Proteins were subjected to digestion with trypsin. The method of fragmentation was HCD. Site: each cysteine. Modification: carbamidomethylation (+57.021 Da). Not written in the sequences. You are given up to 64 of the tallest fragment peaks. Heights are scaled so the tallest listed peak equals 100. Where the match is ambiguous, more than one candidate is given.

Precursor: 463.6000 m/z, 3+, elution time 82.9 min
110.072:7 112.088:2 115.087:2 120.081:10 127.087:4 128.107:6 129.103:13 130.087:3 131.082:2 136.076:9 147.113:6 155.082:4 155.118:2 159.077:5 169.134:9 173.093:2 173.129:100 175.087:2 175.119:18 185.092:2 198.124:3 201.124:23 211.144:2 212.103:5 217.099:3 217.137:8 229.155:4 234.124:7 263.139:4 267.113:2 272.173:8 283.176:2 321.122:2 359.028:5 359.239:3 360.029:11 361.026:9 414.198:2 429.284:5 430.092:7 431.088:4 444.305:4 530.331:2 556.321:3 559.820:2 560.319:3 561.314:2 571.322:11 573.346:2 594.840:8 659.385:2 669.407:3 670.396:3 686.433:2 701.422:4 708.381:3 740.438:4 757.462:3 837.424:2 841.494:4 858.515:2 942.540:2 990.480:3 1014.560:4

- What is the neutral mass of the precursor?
  1387.778 Da = 3 × (m/z − 1.00728).

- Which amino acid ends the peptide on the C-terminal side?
  Residue: arginine (R).

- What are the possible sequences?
  TVASATTAIEIRR
ID confidence: 99%

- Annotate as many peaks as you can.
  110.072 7 unassigned
112.088 2 imm. R-NH3
115.087 2 unassigned
120.081 10 unassigned
127.087 4 unassigned
128.107 6 unassigned
129.103 13 unassigned
130.087 3 unassigned
131.082 2 int(AS-CO)
136.076 9 unassigned
147.113 6 unassigned
155.082 4 int(AT-H2O)
155.118 2 unassigned
159.077 5 int(AS)
169.134 9 unassigned
173.093 2 int(AT)
173.129 100 a2
175.087 2 unassigned
175.119 18 y1
185.092 2 unassigned
198.124 3 unassigned
201.124 23 b2
211.144 2 unassigned
212.103 5 unassigned
217.099 3 unassigned
217.137 8 unassigned
229.155 4 unassigned
234.124 7 unassigned
263.139 4 unassigned
267.113 2 unassigned
272.173 8 unassigned
283.176 2 unassigned
321.122 2 unassigned
359.028 5 unassigned
359.239 3 unassigned
360.029 11 unassigned
361.026 9 unassigned
414.198 2 unassigned
429.284 5 unassigned
430.092 7 unassigned
431.088 4 unassigned
444.305 4 y3
530.331 2 unassigned
556.321 3 y4-NH3
559.820 2 unassigned
560.319 3 unassigned
561.314 2 unassigned
571.322 11 unassigned
573.346 2 y4
594.840 8 y11++
659.385 2 unassigned
669.407 3 y5-NH3
670.396 3 unassigned
686.433 2 y5
701.422 4 unassigned
708.381 3 unassigned
740.438 4 y6-NH3
757.462 3 unassigned
837.424 2 unassigned
841.494 4 y7-NH3
858.515 2 y7
942.540 2 y8-NH3
990.480 3 unassigned
1014.560 4 unassigned